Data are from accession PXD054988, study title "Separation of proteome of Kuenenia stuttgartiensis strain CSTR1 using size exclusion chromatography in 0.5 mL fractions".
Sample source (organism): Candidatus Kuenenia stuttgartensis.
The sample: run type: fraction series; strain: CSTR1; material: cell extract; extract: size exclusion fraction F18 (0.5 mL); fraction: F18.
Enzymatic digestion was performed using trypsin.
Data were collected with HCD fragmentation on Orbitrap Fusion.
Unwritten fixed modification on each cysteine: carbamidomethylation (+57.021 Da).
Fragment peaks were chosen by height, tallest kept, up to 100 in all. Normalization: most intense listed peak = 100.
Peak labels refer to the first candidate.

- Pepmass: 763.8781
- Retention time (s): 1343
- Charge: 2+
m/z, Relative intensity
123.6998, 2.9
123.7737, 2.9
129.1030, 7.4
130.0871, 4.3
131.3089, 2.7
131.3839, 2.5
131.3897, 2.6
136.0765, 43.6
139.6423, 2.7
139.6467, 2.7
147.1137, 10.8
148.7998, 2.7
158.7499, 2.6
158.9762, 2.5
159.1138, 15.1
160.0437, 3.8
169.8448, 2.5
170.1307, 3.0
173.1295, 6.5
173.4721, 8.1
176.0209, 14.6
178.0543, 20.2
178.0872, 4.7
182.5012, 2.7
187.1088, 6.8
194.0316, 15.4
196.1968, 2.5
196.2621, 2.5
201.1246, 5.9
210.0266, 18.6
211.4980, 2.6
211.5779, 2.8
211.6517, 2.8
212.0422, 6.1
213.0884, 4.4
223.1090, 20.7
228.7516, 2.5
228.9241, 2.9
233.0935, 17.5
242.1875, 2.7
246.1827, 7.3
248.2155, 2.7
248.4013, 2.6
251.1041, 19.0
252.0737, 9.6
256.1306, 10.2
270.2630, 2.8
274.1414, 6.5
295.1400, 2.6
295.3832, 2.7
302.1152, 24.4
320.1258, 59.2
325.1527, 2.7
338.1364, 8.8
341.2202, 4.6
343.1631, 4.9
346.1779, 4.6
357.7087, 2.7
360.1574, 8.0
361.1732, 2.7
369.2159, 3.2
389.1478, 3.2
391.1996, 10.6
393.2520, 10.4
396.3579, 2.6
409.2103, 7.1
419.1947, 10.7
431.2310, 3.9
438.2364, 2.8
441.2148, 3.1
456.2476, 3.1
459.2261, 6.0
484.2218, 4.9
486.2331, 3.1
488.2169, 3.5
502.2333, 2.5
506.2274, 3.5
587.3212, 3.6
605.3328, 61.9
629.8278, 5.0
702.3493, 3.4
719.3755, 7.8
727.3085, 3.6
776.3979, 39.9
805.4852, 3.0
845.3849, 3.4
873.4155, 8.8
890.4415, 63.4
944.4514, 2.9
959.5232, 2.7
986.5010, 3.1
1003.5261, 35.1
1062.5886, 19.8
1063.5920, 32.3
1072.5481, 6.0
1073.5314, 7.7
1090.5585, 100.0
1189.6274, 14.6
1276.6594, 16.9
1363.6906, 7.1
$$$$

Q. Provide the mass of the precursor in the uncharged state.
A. 1525.742 Da [(m/z − 1.00728) × 2].

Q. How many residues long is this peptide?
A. Its length is 14 residues.

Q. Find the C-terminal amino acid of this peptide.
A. Lysine (K)

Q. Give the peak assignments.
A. 147.1137 [y1 +K]; 246.1827 [y2 +V]; 393.2520 [y3 +F]; 605.3328 [y5 +PD]; 719.3755 [y6 +N]; 776.3979 [y7 +G]; 890.4415 [y8 +N]; 1003.5261 [y9 +L]; 1090.5585 [y10 +S]; 1189.6274 [y11 +V]; 1276.6594 [y12 +S]; 1363.6906 [y13 +S]; 251.1041 [b2 +YS]; 338.1364 [b3 +S]; 129.1030 [y1-H2O]; 130.0871 [y1-NH3]; 587.3212 [y5-H2O]; 702.3493 [y6-NH3]; 873.4155 [y8-NH3]; 986.5010 [y9-NH3]; 1072.5481 [y10-H2O]; 1073.5314 [y10-NH3]; 629.8278 [y12-H2O++]; 233.0935 [b2-H2O]; 320.1258 [b3-H2O]; 419.1947 [b4-H2O]; 506.2274 [b5-H2O]; 223.1090 [a2]; 159.1138 [int. SV-CO]; 173.1295 [int. SL-CO]; 187.1088 [int. SV]; 201.1246 [int. SL]; 213.0884 [int. PD]; 256.1306 [int. SSV-H2O]; 274.1414 [int. SSV]; 360.1574 [int. PDF]; 361.1732 [int. SSVS]; 459.2261 [int. PDFV]; 136.0765 [Y immonium]

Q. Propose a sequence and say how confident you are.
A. {"YSSVSLNGNPDFVK": 0.99}

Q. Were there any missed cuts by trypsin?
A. Zero.

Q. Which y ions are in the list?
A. y1, y2, y3, y5, y6, y7, y8, y9, y10, y11, y12 and y13.

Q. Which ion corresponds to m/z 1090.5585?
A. m/z 1090.5585 is y10: the last 10 residues (SLNGNPDFVK), charge 1+.